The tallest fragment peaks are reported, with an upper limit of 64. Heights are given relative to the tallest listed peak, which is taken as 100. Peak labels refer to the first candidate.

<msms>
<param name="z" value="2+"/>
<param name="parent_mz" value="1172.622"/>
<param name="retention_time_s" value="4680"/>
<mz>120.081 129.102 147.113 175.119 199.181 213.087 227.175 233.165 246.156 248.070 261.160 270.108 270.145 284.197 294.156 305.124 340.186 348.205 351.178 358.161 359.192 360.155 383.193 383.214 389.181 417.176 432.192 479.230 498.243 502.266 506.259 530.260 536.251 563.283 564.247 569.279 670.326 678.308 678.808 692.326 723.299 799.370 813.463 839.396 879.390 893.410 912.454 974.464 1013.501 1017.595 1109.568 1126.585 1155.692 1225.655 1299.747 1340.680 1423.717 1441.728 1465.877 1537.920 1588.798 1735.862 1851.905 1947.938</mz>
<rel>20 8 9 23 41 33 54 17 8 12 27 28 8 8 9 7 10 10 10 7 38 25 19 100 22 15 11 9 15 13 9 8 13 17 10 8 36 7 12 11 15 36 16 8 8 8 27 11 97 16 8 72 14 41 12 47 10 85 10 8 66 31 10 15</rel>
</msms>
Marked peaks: 120.081 [immonium F], 175.119 [y1], 199.181 [a2], 213.087 [int. PD], 227.175 [b2], 246.156 [y2], 270.108 [int. GPD], 284.197 [int. LLG], 360.155 [int. PDF], 383.193 [int. LGPD], 383.214 [y3], 417.176 [int. GPDF], 498.243 [y4], 569.279 [y5], 670.326 [y6], 723.299 [int. PDFFTD], 799.370 [y7], 912.454 [y8], 1013.501 [y9], 1109.568 [y10-NH3], 1126.585 [y10], 1225.655 [y11], 1340.680 [y12], 1423.717 [y13-H2O], 1441.728 [y13], 1588.798 [y14], 1735.862 [y15], 1947.938 [y17]
What it could be:
* LLLGPDFFTDVITIETADHAR: fairly high
PTMs: none
Elemental formula: C107H166N26O33
Monoisotopic mass: 2343.2111 Da
Share of listed intensity explained: 69%
Backbone bonds with an ion: 17 of 20
Source protein: Major vault protein (MVP, Q14764)
Precursor neutral mass: 2343.229 Da
Order not fixed by the main ion series: L3-G4, P5-D6

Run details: The sample was prepared from Homo sapiens. Experimental condition: clinical group: histologically normal; time: adult; material: CD4+ T cells; extract: basic reversed-phase peptide fractionation; method: basic reversed-phase fractionation, LTQ Orbitrap Elite; fraction: 02. Fragmentation method: HCD.